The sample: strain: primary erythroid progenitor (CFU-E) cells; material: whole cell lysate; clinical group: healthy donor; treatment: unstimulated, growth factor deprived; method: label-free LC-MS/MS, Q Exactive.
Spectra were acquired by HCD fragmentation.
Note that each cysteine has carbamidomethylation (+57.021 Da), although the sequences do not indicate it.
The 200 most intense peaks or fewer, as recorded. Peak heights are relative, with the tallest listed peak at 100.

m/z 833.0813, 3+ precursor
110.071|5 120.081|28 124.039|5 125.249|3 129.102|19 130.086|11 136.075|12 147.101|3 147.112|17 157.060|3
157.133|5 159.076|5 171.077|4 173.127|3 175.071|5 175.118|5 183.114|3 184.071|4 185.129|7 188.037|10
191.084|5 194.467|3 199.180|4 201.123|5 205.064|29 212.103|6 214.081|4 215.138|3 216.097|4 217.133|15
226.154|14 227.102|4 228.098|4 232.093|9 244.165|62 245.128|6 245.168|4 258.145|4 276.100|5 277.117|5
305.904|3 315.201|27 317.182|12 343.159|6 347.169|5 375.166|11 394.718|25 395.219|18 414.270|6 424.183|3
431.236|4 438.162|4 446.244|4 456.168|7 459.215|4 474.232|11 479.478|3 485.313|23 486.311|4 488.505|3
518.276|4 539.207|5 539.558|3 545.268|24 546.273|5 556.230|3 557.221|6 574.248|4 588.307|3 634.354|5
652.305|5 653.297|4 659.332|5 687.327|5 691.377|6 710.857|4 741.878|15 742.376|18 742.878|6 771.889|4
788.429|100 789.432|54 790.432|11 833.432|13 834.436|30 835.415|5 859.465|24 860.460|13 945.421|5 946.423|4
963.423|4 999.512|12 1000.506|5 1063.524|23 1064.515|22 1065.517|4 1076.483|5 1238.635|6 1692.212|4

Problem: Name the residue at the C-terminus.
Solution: K, that is, lysine.

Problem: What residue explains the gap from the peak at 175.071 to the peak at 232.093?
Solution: That is a gap of 57.022, so it matches glycine (G) (residue mass 57.021).

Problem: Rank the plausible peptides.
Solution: SSGLNDLFELSTGIGM[Oxidation]APGGYVAPK (prob. 99%)

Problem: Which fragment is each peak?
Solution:
788.43	y8
244.17	y2
789.43	y8+i
205.06	internal GM[Oxidation]
120.08	imm(F)
315.20	y3
394.72	y8(2+)
545.27	internal PGGYVA
859.47	y9
1063.52	y11
129.10	y1-H2O
395.22	y8(2+)+i
147.11	y1
226.15	y2-H2O
136.08	imm(Y)
474.23	internal PGGYV
790.43	y8+2i
130.09	y1-NH3
375.17	internal GIGM[Oxidation]
232.09	b3
212.10	internal PGG
691.38	y7
557.22	b6-NH3
414.27	y4
343.16	internal LND
687.33	b7
659.33	y14-NH3(2+)
277.12	internal FE
546.27	internal PGGYVA+i
276.10	internal GM[Oxidation]A
201.12	internal LS
159.08	internal TG
634.35	y6
945.42	b9-H2O
175.07	b2
245.17	y2+i
214.08	b3-H2O
459.22	b5
574.25	b6
258.15	internal SGL
946.42	b9-H2O+i
157.06	b2-H2O
183.11	internal LS-H2O
556.23	b6-H2O
173.13	internal LS-CO

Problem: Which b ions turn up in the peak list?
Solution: b2, b3, b5, b6 and b7.

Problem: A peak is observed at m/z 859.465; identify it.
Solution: The peak at m/z 859.465 is the ion y9, which here means the last 9 residues (APGGYVAPK), charge 1+.